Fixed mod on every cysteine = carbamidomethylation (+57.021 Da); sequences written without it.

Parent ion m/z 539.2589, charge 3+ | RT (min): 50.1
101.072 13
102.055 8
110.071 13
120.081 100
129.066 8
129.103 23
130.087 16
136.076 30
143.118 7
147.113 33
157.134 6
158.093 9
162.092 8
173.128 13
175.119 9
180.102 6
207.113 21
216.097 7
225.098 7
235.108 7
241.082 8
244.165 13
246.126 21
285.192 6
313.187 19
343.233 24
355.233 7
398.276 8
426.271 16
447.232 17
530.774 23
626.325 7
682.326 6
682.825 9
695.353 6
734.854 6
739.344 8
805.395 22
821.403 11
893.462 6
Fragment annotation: 101.072: imm. Q, 102.055: imm. E, 110.071: imm. H, 120.081: imm. F, 129.103: y1-H2O, 130.087: y1-NH3, 147.113: y1, 207.113: a2, 216.097: int SQ, 235.108: b2, 343.233: y3, 682.326: y12-H2O++, 682.825: y12-NH3++, 734.854: y13++
Call: FSQEEESGHEIPVK
Assignment confidence: 0.90
PTMs: none
Elemental formula: C70H106N18O26
Precursor error: +1.4 ppm
Share of listed intensity explained: 49%
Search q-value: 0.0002

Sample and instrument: Proteins were proteolysed with trypsin. The method of fragmentation was HCD.